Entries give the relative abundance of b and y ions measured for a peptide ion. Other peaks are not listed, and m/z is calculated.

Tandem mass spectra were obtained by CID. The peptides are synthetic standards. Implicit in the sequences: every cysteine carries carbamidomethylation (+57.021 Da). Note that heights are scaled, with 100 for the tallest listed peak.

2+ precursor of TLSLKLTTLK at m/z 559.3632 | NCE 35
215.139[13] (b2)
260.197[3] (y2)
272.179[1] (b5++)
288.192[1] (y5++)
302.171[6] (b3)
328.721[1] (b6++)
352.239[5] (y6++)
361.245[5] (y3)
379.245[1] (b7++)
408.781[3] (y7++)
415.255[2] (b4)
452.297[100] (y8++)
462.292[11] (y4)
486.310[1] (b9++)
508.839[14] (y9++)
543.350[4] (b5)
575.376[24] (y5)
656.434[7] (b6)
703.471[31] (y6)
757.482[10] (b7)
816.555[19] (y7)
858.529[5] (b8)
903.587[85] (y8)
971.614[12] (b9)
1016.671[1] (y9)

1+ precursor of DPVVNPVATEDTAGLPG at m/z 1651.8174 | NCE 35
515.282[1] (y6)
525.267[1] (b5)
622.320[1] (b6)
721.388[1] (b7)
759.352[1] (y8)
792.425[1] (b8)
860.400[1] (y9)
893.473[1] (b9)
931.437[1] (y10)
1022.515[2] (b10)
1030.505[1] (y11)
1127.558[1] (y12)
1137.542[1] (b11)
1238.590[1] (b12)
1241.601[1] (y13)
1309.627[7] (b13)
1340.669[1] (y14)
1366.649[4] (b14)
1439.738[1] (y15)
1479.733[100] (b15)
1536.790[1] (y16)
1576.785[1] (b16)

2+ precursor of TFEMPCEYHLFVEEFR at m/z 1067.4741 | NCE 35
322.187[5] (y2)
378.166[7] (b3)
451.230[4] (y3)
509.206[2] (b4)
538.780[1] (y8++)
580.273[12] (y4)
598.231[1] (b9++)
606.259[1] (b5)
620.311[1] (y9++)
679.341[13] (y5)
728.307[1] (b11++)
764.848[3] (y11++)
766.290[1] (b6)
813.375[100] (y12++)
826.409[32] (y6)
842.363[1] (b13++)
878.895[54] (y13++)
895.332[2] (b7)
939.493[23] (y7)
943.416[16] (y14++)
980.418[1] (b15++)
1016.950[2] (y15++)
1058.396[7] (b8)
1076.552[19] (y8)
1195.455[11] (b9)
1239.616[18] (y9)
1308.539[17] (b10)
1368.658[7] (y10)
1455.607[8] (b11)
1528.689[5] (y11)
1554.676[8] (b12)
1625.742[45] (y12)
1683.718[4] (b13)
1756.782[2] (y13)
1812.761[4] (b14)
1885.825[1] (y14)
1959.829[1] (b15)

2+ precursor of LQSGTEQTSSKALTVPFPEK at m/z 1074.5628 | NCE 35
329.182[1] (b3)
373.208[44] (y3)
386.203[2] (b4)
487.251[3] (b5)
520.277[6] (y4)
565.334[1] (y10++)
574.283[3] (b11++)
616.294[4] (b6)
617.329[100] (y5)
652.366[2] (y12++)
666.344[3] (b13++)
716.398[14] (y6)
744.352[4] (b7)
766.402[2] (b15++)
817.445[18] (y7)
831.441[7] (y15++)
845.400[5] (b8)
888.462[4] (b17++)
910.475[25] (y17++)
930.529[11] (y8)
932.432[17] (b9)
936.989[2] (b18++)
1001.510[27] (b19++)
1001.567[27] (y9)
1019.464[8] (b10)
1129.662[6] (y10)
1147.559[6] (b11)
1216.694[8] (y11)
1218.596[10] (b12)
1303.726[19] (y12)
1331.680[18] (b13)
1404.773[18] (y13)
1432.728[16] (b14)
1531.796[64] (b15)
1532.832[67] (y14)
1628.849[2] (b16)
1661.875[2] (y15)
1762.922[2] (y16)
1775.917[9] (b17)
1819.944[1] (y17)
1872.970[1] (b18)
1906.976[2] (y18)

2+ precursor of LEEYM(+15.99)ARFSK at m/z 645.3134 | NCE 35
234.145[6] (y2)
243.134[26] (b2)
372.177[14] (b3)
378.197[2] (y6++)
381.213[16] (y3)
455.210[4] (b7++)
459.729[11] (y7++)
524.250[100] (y8++)
528.745[13] (b8++)
535.240[9] (b4)
537.314[18] (y4)
588.771[25] (y9++)
608.352[38] (y5)
682.275[4] (b5)
753.312[4] (b6)
755.387[22] (y6)
909.413[18] (b7)
918.450[34] (y7)
1047.493[34] (y8)
1056.482[14] (b8)
1143.514[22] (b9)
1176.535[3] (y9)

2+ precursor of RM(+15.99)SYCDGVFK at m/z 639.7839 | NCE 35
283.153[1] (y5++)
294.181[40] (y2)
304.144[1] (b2)
357.639[1] (b5++)
391.176[1] (b3)
393.250[2] (y3)
415.152[1] (b6++)
443.663[2] (b7++)
450.271[100] (y4)
488.216[1] (y8++)
493.197[6] (b8++)
554.239[4] (b4)
565.298[4] (y5)
566.731[1] (b9++)
714.270[4] (b5)
725.329[2] (y6)
829.297[81] (b6)
886.318[12] (b7)
888.392[3] (y7)
975.424[5] (y8)
985.387[72] (b8)
1122.459[5] (y9)
1132.455[28] (b9)

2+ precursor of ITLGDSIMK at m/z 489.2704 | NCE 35
147.113[2] (y1)
215.139[27] (b2)
278.153[2] (y2)
297.152[1] (y5++)
328.223[2] (b3)
382.205[7] (y7++)
385.245[3] (b4)
391.237[1] (y3)
432.728[3] (y8++)
478.269[3] (y4)
500.271[1] (b5)
587.304[1] (b6)
593.296[4] (y5)
650.318[31] (y6)
700.388[2] (b7)
763.402[100] (y7)
831.428[6] (b8)
864.450[15] (y8)

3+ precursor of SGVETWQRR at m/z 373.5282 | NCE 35
145.061[14] (b2)
166.114[1] (y2++)
175.119[2] (y1)
230.143[1] (y3++)
244.129[13] (b3)
323.183[5] (y4++)
331.220[1] (y2)
373.706[1] (y5++)
438.228[100] (y6++)
459.279[1] (y3)
472.733[2] (b8++)
474.219[1] (b5)
487.762[84] (y7++)
516.273[67] (y8++)
645.358[1] (y4)
660.299[1] (b6)
746.406[1] (y5)
788.357[1] (b7)
875.448[1] (y6)

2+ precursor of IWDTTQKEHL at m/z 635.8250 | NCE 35
269.161[8] (y2)
300.171[17] (b2)
327.682[1] (y5++)
378.206[1] (y6++)
398.203[5] (y3)
415.198[11] (b3)
428.730[7] (y7++)
437.227[2] (b7++)
486.243[21] (y8++)
501.748[2] (b8++)
516.245[6] (b4)
526.298[11] (y4)
570.278[87] (b9++)
579.283[100] (y9++)
617.293[35] (b5)
654.357[6] (y5)
745.352[4] (b6)
755.405[14] (y6)
856.452[24] (y7)
873.446[3] (b7)
971.479[66] (y8)
1002.489[14] (b8)
1139.548[2] (b9)
1157.559[2] (y9)